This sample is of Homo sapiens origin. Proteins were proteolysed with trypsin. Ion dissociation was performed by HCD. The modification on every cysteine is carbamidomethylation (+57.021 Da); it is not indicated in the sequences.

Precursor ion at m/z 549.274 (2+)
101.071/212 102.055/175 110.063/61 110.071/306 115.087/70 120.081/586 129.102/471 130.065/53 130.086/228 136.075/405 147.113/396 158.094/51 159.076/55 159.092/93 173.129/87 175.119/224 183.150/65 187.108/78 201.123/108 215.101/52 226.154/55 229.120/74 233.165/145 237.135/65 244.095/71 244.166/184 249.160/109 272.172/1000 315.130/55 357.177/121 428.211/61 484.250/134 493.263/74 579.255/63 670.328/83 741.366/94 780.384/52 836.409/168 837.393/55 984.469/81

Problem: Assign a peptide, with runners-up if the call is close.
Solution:
- LDQAWPDPR: 99%

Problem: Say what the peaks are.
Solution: 101.071 = Q immonium, 158.094 = y1-NH3, 159.092 = W immonium, 175.119 = y1, 201.123 = a2, 229.120 = b2, 272.172 = y2, 315.130 = internal-DQA, 357.177 = b3, 428.211 = b4, 484.250 = y4, 670.328 = y5, 741.366 = y6

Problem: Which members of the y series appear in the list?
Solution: y1, y2, y4, y5 and y6.